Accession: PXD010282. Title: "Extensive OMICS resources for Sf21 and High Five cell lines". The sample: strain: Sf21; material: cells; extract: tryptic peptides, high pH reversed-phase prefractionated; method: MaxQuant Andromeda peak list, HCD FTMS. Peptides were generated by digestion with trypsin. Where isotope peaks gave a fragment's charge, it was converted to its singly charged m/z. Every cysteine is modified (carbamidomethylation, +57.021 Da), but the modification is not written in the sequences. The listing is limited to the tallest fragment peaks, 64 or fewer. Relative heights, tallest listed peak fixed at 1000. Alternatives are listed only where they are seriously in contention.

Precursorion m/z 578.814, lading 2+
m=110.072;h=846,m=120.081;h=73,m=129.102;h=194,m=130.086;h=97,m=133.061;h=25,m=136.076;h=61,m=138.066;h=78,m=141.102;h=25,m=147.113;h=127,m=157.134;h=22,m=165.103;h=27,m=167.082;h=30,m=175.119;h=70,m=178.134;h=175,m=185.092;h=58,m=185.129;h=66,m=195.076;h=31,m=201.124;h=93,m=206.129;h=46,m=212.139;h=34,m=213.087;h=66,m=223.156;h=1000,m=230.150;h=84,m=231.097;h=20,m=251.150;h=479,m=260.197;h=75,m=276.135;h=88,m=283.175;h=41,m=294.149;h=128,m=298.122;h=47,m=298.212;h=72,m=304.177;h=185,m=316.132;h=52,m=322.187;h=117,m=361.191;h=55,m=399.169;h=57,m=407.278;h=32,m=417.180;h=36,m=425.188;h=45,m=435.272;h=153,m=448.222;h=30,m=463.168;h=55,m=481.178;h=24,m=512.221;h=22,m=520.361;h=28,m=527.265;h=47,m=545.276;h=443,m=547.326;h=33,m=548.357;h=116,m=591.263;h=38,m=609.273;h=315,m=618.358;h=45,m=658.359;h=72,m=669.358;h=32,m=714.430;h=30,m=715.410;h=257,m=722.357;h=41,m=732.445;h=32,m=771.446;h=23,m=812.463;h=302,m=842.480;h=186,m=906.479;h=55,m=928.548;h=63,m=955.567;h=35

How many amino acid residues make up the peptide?
10 residues in total.

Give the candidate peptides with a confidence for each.
HIAIIPSMM[+15.9949]K
P(correct): 0.98
Lower-ranked matches: nothing close

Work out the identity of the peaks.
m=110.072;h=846 [immonium H],m=120.081;h=73 [none],m=129.102;h=194 [y1-H2O],m=130.086;h=97 [y1-NH3],m=133.061;h=25 [none],m=136.076;h=61 [none],m=138.066;h=78 [none],m=141.102;h=25 [none],m=147.113;h=127 [y1],m=157.134;h=22 [internal IA-CO],m=165.103;h=27 [none],m=167.082;h=30 [internal PS-H2O],m=175.119;h=70 [none],m=178.134;h=175 [none],m=185.092;h=58 [internal PS],m=185.129;h=66 [internal IA],m=195.076;h=31 [none],m=201.124;h=93 [none],m=206.129;h=46 [none],m=212.139;h=34 [none],m=213.087;h=66 [none],m=223.156;h=1000 [a2],m=230.150;h=84 [y2-CH4SO],m=231.097;h=20 [none],m=251.150;h=479 [b2],m=260.197;h=75 [none],m=276.135;h=88 [none],m=283.175;h=41 [none],m=294.149;h=128 [y2],m=298.122;h=47 [internal PSM-H2O],m=298.212;h=72 [internal IAI],m=304.177;h=185 [b3-H2O],m=316.132;h=52 [internal PSM],m=322.187;h=117 [b3],m=361.191;h=55 [y3-CH4SO],m=399.169;h=57 [none],m=407.278;h=32 [a4],m=417.180;h=36 [none],m=425.188;h=45 [y3],m=435.272;h=153 [b4],m=448.222;h=30 [y4-CH4SO],m=463.168;h=55 [internal PSMM[+15.9949]],m=481.178;h=24 [none],m=512.221;h=22 [y4],m=520.361;h=28 [a5],m=527.265;h=47 [none],m=545.276;h=443 [y5-CH4SO],m=547.326;h=33 [none],m=548.357;h=116 [b5],m=591.263;h=38 [y5-H2O],m=609.273;h=315 [y5],m=618.358;h=45 [none],m=658.359;h=72 [y6-CH4SO],m=669.358;h=32 [none],m=714.430;h=30 [b7-H2O],m=715.410;h=257 [none],m=722.357;h=41 [y6],m=732.445;h=32 [b7],m=771.446;h=23 [y7-CH4SO],m=812.463;h=302 [none],m=842.480;h=186 [y8-CH4SO],m=906.479;h=55 [y8],m=928.548;h=63 [none],m=955.567;h=35 [y9-CH4SO]

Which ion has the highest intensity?
Identity of m/z 223.156: a2 - the first 2 residues (HI), charge 1+, minus CO.

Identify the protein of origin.
Protein FAM136A (LOC118280027, A0A2H1W909, Spodoptera frugiperda), residues 121 to 130.